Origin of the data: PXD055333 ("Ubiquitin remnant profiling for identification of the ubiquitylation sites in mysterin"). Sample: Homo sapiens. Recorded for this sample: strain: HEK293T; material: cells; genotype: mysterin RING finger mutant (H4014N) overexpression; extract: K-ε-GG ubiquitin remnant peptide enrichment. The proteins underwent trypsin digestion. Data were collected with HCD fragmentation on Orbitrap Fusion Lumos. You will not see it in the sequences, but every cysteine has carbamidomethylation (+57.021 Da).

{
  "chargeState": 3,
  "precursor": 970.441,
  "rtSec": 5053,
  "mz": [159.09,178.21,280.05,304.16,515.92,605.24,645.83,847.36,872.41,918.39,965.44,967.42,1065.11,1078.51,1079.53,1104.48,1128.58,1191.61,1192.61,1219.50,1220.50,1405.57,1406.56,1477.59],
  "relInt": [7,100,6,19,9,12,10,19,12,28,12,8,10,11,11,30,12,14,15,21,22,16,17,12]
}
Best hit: FMK[GG]CGGGLLIGGQAWDWANQGEDER (prob. 90%)
PTMs: a diglycine remnant of ubiquitin on K3
Matched intensity: 52%
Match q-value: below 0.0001
Neutral mass: 2908.301 Da
Order not fixed by the main ion series: F1-L8, G11-A14, N19-Q20, G21-D23, E24-R25
Fragment assignments:
304.16 y2
605.24 y5
847.36 y7
918.39 y8
1104.48 y9
1219.50 y10
1405.57 y11
965.44 b8
1078.51 b9
1191.61 b10
159.09 Imm-W
1192.61 b10 iso1
1220.50 y10 iso1